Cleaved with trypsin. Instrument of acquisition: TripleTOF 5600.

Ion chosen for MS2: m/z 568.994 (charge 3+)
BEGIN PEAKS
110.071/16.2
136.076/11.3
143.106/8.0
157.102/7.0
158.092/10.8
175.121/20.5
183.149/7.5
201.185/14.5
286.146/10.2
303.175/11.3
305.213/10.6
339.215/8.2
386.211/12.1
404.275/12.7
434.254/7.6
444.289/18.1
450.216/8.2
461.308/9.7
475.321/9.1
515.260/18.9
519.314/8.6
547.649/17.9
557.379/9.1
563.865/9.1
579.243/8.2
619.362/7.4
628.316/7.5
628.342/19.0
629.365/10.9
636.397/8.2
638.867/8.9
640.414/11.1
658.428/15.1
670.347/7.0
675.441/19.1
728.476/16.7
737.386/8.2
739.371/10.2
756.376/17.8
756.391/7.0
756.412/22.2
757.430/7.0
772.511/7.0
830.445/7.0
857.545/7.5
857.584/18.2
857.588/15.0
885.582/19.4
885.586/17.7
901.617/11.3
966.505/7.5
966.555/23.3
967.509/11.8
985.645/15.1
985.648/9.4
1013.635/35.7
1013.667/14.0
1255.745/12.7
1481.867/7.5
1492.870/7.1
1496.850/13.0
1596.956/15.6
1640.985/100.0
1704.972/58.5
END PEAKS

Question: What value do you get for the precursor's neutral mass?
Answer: 1703.960 Da, where the mass equals 3 times (m/z − 1.00728).

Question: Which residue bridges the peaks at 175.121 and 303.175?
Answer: The gap equals 128.054 and corresponds to glutamine (Q), which has a residue mass of 128.059.

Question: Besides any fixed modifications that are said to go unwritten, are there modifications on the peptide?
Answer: Yes; an iTRAQ 8-plex tag on the N-terminus and oxidation on M9.

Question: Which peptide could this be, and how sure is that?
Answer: (+304.21)-RLTPLQLEM(+15.99)QR, probability 99%

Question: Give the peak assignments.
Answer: 175.121 y1 +R | 303.175 y2 +Q | 450.216 y3 +M(+15.99) | 461.308 b1 +(+304.21)-R | 675.441 b3 +LT | 772.511 b4 +P | 885.582 b5 +L | 1013.635 b6 +Q | 563.865 b7++ +L | 1255.745 b8 +E | 158.092 y1-NH3 | 286.146 y2-NH3 | 386.211 y3-CH4SO | 628.342 y5-CH4SO | 756.391 y6-CH4SO | 557.379 b2-NH3 | 658.428 b3-NH3 | 757.430 b10-NH3++ | 857.584 a5 | 985.645 a6 | 1704.972 precursor | 305.213 intact tag